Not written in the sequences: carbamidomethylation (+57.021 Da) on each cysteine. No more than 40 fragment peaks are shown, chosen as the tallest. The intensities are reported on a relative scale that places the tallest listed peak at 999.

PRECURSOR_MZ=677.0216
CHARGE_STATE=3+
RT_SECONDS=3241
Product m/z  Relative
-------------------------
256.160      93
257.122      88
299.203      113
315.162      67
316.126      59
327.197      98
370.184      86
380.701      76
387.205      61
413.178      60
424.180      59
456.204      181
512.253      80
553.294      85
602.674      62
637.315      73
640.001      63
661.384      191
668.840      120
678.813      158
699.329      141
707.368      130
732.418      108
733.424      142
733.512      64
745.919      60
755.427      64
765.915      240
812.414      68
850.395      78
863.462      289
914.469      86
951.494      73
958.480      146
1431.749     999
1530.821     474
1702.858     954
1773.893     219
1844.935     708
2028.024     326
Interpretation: LAAAGDVPTQEIMAASDKLK
Est. probability: 99%
Mods: none; Molecular formula: C87H149N23O30S; Monoisotopic mass: 2028.0561 Da; Error: -6.5 ppm; Matched intensity: 70%; Bond coverage: 10 of 19; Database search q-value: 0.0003; Observed mass: 2028.043 Da; Specificity: one end was not made by the enzyme; Order not shown by the fragments: G5-D6, P8-Q10, E11-I12, A15-K20
Interpreted peaks:
1431.75 → y13
1702.86 → y16
1844.94 → y18
1530.82 → y14
863.46 → y8
765.92 → y14++
1773.89 → y17
661.38 → y6
456.20 → int. PTQE
958.48 → y19++
707.37 → y13-H2O++
732.42 → y7
327.20 → b4
256.16 → b3
914.47 → y18-NH3++
553.29 → y10++
387.21 → int. IMAA

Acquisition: Digestion enzyme: trypsin.